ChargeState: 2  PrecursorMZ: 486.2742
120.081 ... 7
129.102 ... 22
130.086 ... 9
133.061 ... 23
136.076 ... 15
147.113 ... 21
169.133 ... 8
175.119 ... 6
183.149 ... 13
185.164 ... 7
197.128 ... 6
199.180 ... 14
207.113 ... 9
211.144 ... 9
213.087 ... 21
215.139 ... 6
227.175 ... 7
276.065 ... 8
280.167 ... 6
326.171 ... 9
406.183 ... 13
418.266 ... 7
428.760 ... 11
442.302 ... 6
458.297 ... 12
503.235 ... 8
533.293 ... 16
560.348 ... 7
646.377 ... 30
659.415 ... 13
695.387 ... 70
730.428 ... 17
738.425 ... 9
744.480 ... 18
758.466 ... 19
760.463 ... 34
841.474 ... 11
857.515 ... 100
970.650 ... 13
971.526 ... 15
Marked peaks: y1 +K = 147.113, y4 +TAV = 418.266, y5 +D = 533.293, y6 +I = 646.377, b2 +(+26)-EG = 213.087, b3 +L = 326.171, y1-H2O = 129.102, y1-NH3 = 130.086
Putative peptide: (+26)-EGLIDTAVK (fairly high, 85%)
Mods: an acetaldehyde adduct on the N-terminus; Precursor mass error: +0.3 ppm; Explained intensity: 21%; Backbone bonds with an ion: 5 of 8; Neutral mass: 970.534 Da; Residues the ladder does not order: E1-G2, T6-V8

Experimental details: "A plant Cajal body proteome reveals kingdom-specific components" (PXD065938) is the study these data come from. Sample species: Nicotiana benthamiana. Sample conditions: material: leaf nuclear fractions and isolated Cajal bodies; extract: fluorescence-activated sorted nuclei and particles, crosslink reversed; method: label-free, Orbitrap Exploris 480, top20 HCD; pooled peak list. Proteins were subjected to digestion with trypsin. The peak lists were processed by MaxQuant, which moves fragments of known charge to their 1+ m/z.